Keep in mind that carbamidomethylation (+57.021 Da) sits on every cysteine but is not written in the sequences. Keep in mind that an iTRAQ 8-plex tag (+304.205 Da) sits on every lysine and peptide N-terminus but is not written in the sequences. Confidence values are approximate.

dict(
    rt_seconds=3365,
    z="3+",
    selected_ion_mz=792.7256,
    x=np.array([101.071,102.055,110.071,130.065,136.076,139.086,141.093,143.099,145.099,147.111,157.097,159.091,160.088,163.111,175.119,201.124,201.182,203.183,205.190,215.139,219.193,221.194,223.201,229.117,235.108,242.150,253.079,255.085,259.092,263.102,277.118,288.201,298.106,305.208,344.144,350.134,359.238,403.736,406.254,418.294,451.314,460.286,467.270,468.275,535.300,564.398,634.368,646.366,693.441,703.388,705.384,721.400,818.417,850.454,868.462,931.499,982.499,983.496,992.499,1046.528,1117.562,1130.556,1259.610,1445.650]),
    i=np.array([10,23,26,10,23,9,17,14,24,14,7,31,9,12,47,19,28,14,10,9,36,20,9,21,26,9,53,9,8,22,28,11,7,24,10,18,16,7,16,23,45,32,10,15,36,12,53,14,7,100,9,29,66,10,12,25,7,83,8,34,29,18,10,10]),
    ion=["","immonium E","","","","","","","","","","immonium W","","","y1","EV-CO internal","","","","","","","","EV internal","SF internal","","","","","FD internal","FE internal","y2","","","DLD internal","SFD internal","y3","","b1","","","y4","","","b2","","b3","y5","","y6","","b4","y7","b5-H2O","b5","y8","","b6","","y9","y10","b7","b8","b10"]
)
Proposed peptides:
1. TEVSFDFEADLDGWTALR [almost certain, 99%]
Elemental formula: C100[13C]7H158N25[15N]O35
Backbone bonds with an ion: 17 of 17
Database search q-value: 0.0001
Protein: Putative acidic repeat-containing protein-like (C7M84_002002, A0A3R7MKN9)
Residues: 24-41
Protein's organism: Penaeus vannamei
Measured neutral mass: 2375.155 Da
Order not fixed by the main ion series: none

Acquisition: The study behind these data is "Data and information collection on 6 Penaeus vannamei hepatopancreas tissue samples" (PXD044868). This one is from Penaeus vannamei. Sample details: material: hepatopancreas; treatment: white spot syndrome virus infection; time: 12 h post infection. The digestion used trypsin. Spectra from Q Exactive HF.